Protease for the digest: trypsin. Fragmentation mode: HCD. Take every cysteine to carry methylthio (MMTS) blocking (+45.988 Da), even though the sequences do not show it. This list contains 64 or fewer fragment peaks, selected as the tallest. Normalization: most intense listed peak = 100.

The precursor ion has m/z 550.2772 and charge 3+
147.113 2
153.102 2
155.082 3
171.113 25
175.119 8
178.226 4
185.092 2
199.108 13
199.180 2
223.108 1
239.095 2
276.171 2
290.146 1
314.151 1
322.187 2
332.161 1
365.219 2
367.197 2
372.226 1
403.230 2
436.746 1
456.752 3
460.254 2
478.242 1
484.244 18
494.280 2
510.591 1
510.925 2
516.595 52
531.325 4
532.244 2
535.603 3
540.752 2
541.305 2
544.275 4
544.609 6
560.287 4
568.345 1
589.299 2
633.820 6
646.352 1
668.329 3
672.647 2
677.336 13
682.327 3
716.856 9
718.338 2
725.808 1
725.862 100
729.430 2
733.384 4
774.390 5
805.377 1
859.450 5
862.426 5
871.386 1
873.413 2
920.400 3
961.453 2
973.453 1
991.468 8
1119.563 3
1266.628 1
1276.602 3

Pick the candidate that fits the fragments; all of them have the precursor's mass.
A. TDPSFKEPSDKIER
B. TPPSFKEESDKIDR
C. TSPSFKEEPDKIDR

Answer: B (TPPSFKEESDKIDR).

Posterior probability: 99%
Labelled peaks: y1 +R = 175.12, y2 +D = 290.15, y3 +I = 403.23, y4 +K = 531.33, y5 +D = 646.35, y6 +S = 733.38, y6++ = 367.20, y7 +E = 862.43, y8 +E = 991.47, y9 +K = 1119.56, y9++ = 560.29, y10 +F = 1266.63, y10++ = 633.82, y11++ +S = 677.34, y12++ +P = 725.86, y12+++ = 484.24, y13++ +P = 774.39, y13+++ = 516.60, b2 +TP = 199.11, y8-H2O = 973.45, y11-H2O++ = 668.33, y12-H2O++ = 716.86, a2 = 171.11, precursor-H2O+++ = 544.28, int(PS) = 185.09, int(FK) = 276.17, int(PSF-H2O) = 314.15, int(PSF) = 332.16, int(PSFK) = 460.25, int(PSFKE) = 589.30, int(PSFKEE) = 718.34, precursor-H2O+++ M+1 = 544.61